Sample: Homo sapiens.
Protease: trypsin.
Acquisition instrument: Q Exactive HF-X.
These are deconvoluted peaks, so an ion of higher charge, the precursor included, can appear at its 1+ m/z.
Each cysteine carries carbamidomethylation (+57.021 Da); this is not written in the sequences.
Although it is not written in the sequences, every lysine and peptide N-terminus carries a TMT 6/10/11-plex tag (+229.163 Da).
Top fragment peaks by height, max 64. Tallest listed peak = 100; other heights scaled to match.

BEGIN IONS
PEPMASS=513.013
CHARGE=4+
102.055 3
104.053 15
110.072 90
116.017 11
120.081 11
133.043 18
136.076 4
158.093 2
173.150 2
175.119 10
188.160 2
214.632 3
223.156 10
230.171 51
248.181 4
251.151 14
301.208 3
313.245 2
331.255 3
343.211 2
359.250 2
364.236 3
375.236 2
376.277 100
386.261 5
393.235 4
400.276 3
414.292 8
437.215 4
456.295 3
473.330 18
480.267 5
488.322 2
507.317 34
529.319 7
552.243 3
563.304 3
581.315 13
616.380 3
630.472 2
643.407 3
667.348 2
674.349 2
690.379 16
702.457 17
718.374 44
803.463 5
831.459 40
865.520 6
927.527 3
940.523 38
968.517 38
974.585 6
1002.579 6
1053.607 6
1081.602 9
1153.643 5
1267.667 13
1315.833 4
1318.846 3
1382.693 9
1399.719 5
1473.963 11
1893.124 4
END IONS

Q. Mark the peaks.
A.
m/z 376.277: y1
m/z 507.317: y2
m/z 667.348: y3
m/z 393.235: b1
m/z 480.267: b2
m/z 581.315: b3
m/z 718.374: b4
m/z 831.459: b5
m/z 968.517: b6
m/z 1081.602: b7
m/z 1267.667: b9
m/z 1382.693: b10
m/z 359.250: y1-NH3
m/z 563.304: b3-H2O
m/z 690.379: a4
m/z 803.463: a5
m/z 940.523: a6
m/z 1053.607: a7
m/z 223.156: internal HL-CO
m/z 251.151: internal HL
m/z 364.236: internal LHL
m/z 437.215: internal HLAD
m/z 104.053: imm. M
m/z 110.072: imm. H
m/z 133.043: imm. C(cam)
m/z 136.076: imm. Y
m/z 230.171: whole tag

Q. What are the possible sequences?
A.
1) YSTHLHLADDCMK - 99%